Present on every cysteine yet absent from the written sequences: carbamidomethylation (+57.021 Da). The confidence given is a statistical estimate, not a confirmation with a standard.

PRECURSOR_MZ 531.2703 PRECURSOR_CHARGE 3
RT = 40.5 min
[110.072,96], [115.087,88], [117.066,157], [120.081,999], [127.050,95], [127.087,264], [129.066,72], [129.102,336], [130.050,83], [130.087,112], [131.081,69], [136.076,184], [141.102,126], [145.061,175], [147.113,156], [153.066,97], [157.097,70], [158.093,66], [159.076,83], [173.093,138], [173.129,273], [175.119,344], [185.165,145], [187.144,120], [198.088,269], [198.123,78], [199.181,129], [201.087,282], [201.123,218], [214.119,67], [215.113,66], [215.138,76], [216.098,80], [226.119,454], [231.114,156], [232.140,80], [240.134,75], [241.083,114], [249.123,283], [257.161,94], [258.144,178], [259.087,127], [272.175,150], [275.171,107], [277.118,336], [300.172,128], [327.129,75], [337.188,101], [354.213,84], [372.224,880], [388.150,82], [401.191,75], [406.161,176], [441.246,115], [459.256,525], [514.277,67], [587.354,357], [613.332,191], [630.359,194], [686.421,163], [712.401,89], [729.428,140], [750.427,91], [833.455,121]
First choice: GSAEFEELVK[+43.0058]SPQK
Estimated confidence: strong
Mods: carbamylation on K10 | Formula: C69H110N18O25 | Monoisotopic mass: 1590.7890 Da | Share of listed intensity explained: 46% | Residues the ladder does not order: G1-S2, E4-L8
Assigned peaks: a2 (117.066), imm(F) (120.081), b2-H2O (127.050), y1-H2O (129.102), y1-NH3 (130.087), b2 (145.061), y1 (147.113), b3-H2O (198.088), b3 (216.098), y2-H2O (257.161), y2-NH3 (258.144), y2 (275.171), b4-H2O (327.129), y3-H2O (354.213), y3 (372.224), internal EFE-H2O (388.150), internal EFE (406.161), y4-H2O (441.246), y4 (459.256), y5-NH3 (613.332), y5 (630.359), y6-NH3 (712.401), y6 (729.428)

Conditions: Digested with trypsin. Fragmentation method: HCD.